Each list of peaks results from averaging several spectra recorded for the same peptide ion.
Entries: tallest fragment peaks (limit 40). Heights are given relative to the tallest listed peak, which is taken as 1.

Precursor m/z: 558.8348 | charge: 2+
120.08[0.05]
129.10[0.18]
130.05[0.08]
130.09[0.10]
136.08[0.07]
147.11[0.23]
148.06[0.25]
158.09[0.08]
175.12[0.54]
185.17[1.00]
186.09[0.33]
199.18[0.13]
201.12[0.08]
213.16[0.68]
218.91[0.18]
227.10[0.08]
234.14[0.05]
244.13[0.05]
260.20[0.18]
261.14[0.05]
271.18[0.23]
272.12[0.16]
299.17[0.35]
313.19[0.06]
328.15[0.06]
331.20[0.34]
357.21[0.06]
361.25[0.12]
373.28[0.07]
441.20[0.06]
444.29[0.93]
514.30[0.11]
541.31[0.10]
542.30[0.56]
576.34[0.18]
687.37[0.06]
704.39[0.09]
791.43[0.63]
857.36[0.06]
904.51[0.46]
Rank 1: VLISQSQTLK
Certainty: 99%
Could also be: n/a
Modified residues: none | Chemical formula: C49H89N13O16 | Intensity explained: 44% | Bonds covered: 7 of 9
Peak identities: 147.11 -> y1, 260.20 -> y2, 361.25 -> y3, 576.34 -> y5, 704.39 -> y6, 791.43 -> y7, 904.51 -> y8, 213.16 -> b2, 129.10 -> y1-H2O, 130.09 -> y1-NH3, 687.37 -> y6-NH3, 185.17 -> a2, 201.12 -> internal IS

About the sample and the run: The analysed material came from Escherichia coli. Ion dissociation was performed by HCD.